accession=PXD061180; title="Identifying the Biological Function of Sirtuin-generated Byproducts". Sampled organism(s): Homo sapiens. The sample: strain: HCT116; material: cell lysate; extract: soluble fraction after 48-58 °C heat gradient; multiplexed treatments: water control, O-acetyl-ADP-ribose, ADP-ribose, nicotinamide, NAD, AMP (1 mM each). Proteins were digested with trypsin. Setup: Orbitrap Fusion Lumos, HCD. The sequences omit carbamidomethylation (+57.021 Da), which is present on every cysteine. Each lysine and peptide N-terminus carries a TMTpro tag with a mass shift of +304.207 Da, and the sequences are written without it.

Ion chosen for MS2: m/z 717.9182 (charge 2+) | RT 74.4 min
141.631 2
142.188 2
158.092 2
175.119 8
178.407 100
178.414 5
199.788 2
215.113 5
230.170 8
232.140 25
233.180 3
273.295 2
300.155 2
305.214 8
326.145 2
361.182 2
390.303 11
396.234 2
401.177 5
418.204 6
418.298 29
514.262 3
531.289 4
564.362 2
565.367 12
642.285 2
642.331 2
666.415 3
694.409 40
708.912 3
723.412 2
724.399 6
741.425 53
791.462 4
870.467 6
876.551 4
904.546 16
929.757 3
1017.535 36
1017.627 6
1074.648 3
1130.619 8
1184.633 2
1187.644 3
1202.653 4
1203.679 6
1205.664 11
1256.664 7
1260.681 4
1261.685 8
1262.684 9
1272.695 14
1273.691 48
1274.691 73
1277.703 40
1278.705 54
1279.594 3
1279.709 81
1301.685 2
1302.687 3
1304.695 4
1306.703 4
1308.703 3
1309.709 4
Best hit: IFEPILGEGR (99%)
Modifications: only the fixed ones | Chemical formula: C60[13C]7H108N14[15N]2O18 | Share of listed intensity explained: 36%
Peak labels:
- y1, 175.119
- y2, 232.140
- y3, 361.182
- y4, 418.204
- y5, 531.289
- y7, 741.425
- y8, 870.467
- y9, 1017.535
- b1, 418.298
- b2, 565.367
- b3, 694.409
- b4, 791.462
- b5, 904.546
- b6, 1017.627
- b7, 1074.648
- y1-NH3, 158.092
- y2-NH3, 215.113
- y4-NH3, 401.177
- y5-NH3, 514.262
- y7-H2O, 723.412
- y7-NH3, 724.399
- a1, 390.303
- a3, 666.415
- a5, 876.551
- precursor-H2O²⁺, 708.912
- internal LGE, 300.155
- whole tag, 305.214